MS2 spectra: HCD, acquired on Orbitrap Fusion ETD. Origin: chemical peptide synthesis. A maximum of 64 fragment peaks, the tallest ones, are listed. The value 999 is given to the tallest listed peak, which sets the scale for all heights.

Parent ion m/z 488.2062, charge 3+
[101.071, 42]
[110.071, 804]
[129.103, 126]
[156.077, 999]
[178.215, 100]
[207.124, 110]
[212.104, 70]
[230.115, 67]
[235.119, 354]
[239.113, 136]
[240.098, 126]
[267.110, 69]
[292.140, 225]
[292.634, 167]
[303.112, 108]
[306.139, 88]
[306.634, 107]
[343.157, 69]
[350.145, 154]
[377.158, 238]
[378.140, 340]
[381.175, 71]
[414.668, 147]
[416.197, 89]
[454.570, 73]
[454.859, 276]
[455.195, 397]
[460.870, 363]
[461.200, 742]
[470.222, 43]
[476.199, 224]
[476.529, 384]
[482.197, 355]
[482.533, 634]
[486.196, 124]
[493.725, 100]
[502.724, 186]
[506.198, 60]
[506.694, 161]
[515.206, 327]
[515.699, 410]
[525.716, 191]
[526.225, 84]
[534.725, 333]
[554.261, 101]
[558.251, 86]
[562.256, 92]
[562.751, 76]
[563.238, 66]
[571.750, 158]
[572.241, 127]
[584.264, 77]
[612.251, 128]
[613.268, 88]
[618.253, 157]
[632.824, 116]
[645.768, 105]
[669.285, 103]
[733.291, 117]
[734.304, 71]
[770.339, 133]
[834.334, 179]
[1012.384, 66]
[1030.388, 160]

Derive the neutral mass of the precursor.
1461.597 Da, where the mass equals 3 times (m/z − 1.00728).

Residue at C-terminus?
Histidine, H.

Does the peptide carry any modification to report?
Yes, it bears oxidation on M11.

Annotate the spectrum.
156.077 is y1, 303.112 is y2, 416.197 is y3, 618.253 is y5, 733.291 is y6, 834.334 is y7, 486.196 is y8²⁺, 534.725 is y9²⁺, 239.113 is y2-CH4SO, 554.261 is y5-CH4SO, 669.285 is y6-CH4SO, 770.339 is y7-CH4SO, 502.724 is y9-CH4SO²⁺, 525.716 is y9-H2O²⁺, 240.098 is b2-H2O, 377.158 is b3-H2O, 378.140 is b3-NH3, 612.251 is b5-NH3, 306.139 is b5-H2O²⁺, 306.634 is b5-NH3²⁺, 414.668 is b7-NH3²⁺, 1030.388 is b9-NH3, 515.206 is b9-H2O²⁺, 515.699 is b9-NH3²⁺, 571.750 is b10-H2O²⁺, 572.241 is b10-NH3²⁺, 101.071 is a1, 230.115 is a2, 482.197 is prec-H2O³⁺, 482.533 is prec-NH3³⁺, 207.124 is int HP-CO, 235.119 is int HP, 267.110 is int EH, 110.071 is imm H, 526.225 is y9-H2O²⁺ isotope, 734.304 is y6 isotope

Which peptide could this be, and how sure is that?
  QEHPHTDSDLM(ox)H: 99%

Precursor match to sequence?
That is an error of +1.7 ppm, since the calculated m/z is 488.2054.

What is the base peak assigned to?
Identity of m/z 156.077: y1 - the last residue (H), charge 1+.

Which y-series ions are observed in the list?
y1, y2, y3, y5, y6, y7, y8 and y9.